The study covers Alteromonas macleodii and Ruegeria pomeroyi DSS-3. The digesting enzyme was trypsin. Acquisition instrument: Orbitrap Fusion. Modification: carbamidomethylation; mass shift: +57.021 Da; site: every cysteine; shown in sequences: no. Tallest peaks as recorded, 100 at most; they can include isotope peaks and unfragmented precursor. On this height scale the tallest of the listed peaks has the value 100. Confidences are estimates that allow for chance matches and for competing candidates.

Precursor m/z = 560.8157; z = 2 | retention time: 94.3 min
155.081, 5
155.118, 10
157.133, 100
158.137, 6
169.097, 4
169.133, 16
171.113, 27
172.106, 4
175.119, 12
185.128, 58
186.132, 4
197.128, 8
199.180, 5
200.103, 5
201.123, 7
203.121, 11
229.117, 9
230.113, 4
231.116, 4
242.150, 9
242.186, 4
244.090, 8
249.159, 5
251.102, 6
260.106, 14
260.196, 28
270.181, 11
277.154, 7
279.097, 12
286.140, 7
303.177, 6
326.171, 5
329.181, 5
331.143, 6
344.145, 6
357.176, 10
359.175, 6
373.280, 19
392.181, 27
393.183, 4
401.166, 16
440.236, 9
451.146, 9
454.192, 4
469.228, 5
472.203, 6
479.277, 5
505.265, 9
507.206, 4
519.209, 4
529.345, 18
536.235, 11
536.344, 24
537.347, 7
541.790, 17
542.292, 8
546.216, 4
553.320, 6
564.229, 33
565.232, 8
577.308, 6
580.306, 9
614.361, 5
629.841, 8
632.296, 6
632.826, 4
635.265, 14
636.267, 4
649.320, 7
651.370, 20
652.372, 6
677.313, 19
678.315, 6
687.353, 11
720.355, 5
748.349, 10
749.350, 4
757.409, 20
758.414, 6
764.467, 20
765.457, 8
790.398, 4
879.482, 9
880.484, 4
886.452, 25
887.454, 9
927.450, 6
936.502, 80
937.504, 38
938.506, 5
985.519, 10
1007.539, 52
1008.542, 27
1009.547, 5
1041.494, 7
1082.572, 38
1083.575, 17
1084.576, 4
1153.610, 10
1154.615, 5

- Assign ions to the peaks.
  157.13 [a2], 158.14 [a2 isotope], 185.13 [b2], 186.13 [b2 isotope], 242.15 [b3], 242.19 [y2-H2O], 244.09 [AGD internal], 260.20 [y2], 286.14 [GDI internal], 329.18 [a4], 344.15 [DID internal], 357.18 [b4], 373.28 [y3], 392.18 [IDY internal], 393.18 [IDY internal isotope], 401.17 [GDID internal], 505.27 [IDYI internal], 507.21 [DIDY internal], 536.34 [y4], 537.35 [y4 isotope], 651.37 [y5], 652.37 [y5 isotope], 720.36 [a7], 748.35 [b7], 749.35 [b7 isotope], 879.48 [y7], 880.48 [y7 isotope], 936.50 [y8], 937.50 [y8 isotope], 938.51 [y8 2nd isotope], 1007.54 [y9], 1008.54 [y9 isotope], 1009.55 [y9 2nd isotope]

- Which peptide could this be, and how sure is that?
  LAGDIDYILK
Chance of being right: 0.99

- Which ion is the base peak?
  m/z: 157.133 | Ion: a2 | Description: the first 2 residues (LA), charge 1+, minus CO

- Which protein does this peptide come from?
  Transcriptional regulator, AsnC family (SPO2631, Q5LQ65, Ruegeria pomeroyi), residues 102 to 111.

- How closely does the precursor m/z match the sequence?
  Theoretical m/z 560.8161; mass error -0.6 ppm.